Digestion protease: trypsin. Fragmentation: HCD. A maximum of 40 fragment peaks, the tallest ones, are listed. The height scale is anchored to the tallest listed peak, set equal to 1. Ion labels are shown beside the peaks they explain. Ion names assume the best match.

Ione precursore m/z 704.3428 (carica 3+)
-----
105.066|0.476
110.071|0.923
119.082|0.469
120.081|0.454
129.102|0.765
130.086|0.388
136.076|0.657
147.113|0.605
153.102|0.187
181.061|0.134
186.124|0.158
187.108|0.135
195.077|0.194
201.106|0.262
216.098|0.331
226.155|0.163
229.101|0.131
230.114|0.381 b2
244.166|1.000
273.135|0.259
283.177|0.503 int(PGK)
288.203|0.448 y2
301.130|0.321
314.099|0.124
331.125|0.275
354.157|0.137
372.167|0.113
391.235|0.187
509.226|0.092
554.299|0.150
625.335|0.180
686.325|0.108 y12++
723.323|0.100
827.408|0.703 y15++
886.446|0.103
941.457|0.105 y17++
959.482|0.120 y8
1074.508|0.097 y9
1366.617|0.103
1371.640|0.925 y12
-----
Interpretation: TQPMPGKPAEDAENELDIR
Confidence in the match: fairly high
Mods: none; Formula: C88H143N25O33S; Mass error: +3.1 ppm; Bonds covered: 6 of 18; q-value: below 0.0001; Residues whose order the peaks leave open: T1-Q2, P3-M4, P5-K7, P8-E10, A12-D17, I18-R19